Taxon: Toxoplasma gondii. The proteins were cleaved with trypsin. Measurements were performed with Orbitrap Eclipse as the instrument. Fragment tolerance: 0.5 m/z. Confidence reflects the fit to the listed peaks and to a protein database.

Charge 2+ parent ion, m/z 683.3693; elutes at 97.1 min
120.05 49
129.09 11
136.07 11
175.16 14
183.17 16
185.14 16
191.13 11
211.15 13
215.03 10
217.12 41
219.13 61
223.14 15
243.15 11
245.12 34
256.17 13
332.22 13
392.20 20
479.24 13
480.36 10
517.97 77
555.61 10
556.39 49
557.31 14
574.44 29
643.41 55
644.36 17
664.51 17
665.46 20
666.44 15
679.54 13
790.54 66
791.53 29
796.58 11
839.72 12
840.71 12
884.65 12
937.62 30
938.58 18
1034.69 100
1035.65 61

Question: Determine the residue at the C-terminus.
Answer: Arginine (R)

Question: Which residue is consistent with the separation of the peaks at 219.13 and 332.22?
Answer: Observed 113.09, residue mass 113.08, matched to leucine or isoleucine (L/I).

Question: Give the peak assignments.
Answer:
175.16,y1
191.13,a2
219.13,b2
332.22,b3
517.97,y10++
556.39,y6
557.31,y6 isotope
574.44,y11++
643.41,y7
644.36,y7 isotope
790.54,y8
791.53,y8 isotope
937.62,y9
938.58,y9 isotope
1034.69,y10
1035.65,y10 isotope

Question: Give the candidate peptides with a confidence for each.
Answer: {"FALPFFSPGGLGR": "99%"}